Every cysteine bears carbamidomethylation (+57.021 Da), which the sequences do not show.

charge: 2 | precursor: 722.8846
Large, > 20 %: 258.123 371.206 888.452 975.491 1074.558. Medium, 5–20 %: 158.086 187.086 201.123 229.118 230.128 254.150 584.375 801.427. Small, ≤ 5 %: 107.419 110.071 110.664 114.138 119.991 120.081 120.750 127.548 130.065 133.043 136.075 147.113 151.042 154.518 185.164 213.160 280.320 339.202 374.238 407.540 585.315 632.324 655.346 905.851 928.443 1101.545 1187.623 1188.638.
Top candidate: AWLVSSGCPLQVK
ID confidence: 99%
Elemental formula: C65H105N17O18S | Precursor error: +0.2 ppm | Share of listed intensity explained: 79% | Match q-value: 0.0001 | Protein: SURP and G-patch domain-containing protein 2 (SUGP2, Q8IX01) | Position in protein: 533-545 | Residues the ladder does not order: A1-W2, G7-C8, P9-L10, Q11-V12
Fragment matches: 133.043 imm(C(cam)); 147.113 y1; 185.164 internal LV-CO; 213.160 internal LV; 230.128 a2; 258.123 b2; 339.202 internal PLQ; 371.206 b3; 374.238 y3; 584.375 y5; 585.315 y11-H2O(2+); 801.427 y7; 888.452 y8; 975.491 y9; 1074.558 y10

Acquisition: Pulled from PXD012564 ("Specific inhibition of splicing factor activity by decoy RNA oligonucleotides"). The sample was prepared from Homo sapiens. Experimental condition: strain: HEK293; material: nuclear extract; extract: biotinylated RNA oligonucleotide pull-down. For digestion, trypsin was used. MS/MS acquired on Q Exactive. Charge deconvolution was applied to those fragments whose charge was readable.